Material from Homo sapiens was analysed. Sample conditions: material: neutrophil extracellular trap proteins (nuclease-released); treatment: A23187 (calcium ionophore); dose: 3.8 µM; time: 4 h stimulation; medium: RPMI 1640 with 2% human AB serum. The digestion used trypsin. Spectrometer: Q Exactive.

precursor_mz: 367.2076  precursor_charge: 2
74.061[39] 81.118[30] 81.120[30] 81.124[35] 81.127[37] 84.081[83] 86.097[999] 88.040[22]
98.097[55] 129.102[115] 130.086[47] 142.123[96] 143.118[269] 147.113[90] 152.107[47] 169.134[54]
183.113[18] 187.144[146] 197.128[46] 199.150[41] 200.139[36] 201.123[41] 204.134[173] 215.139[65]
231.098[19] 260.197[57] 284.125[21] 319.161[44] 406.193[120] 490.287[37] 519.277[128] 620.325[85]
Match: ITLSGDK (confidence 0.98)
Mods: none
Formula: C31H56N8O12
Intensity explained: 67%
Bonds covered: 5 of 6
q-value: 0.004
Protein: BTB/POZ domain-containing protein KCTD1 (KCTD1, Q719H9)
Species: Homo sapiens
Precursor neutral mass: 732.401 Da
Peak assignments:
74.061[39][Imm-T] 81.118[30][?] 81.120[30][?] 81.124[35][?] 81.127[37][?] 84.081[83][Imm-K-NH3] 86.097[999][Imm-L/I] 88.040[22][Imm-D]
98.097[55][?] 129.102[115][y1-H2O] 130.086[47][y1-NH3] 142.123[96][?] 143.118[269][?] 147.113[90][y1] 152.107[47][?] 169.134[54][?]
183.113[18][LS-H2O internal] 187.144[146][a2] 197.128[46][b2-H2O] 199.150[41][?] 200.139[36][?] 201.123[41][LS internal] 204.134[173][?] 215.139[65][b2]
231.098[19][?] 260.197[57][?] 284.125[21][?] 319.161[44][y3] 406.193[120][y4] 490.287[37][?] 519.277[128][y5] 620.325[85][y6]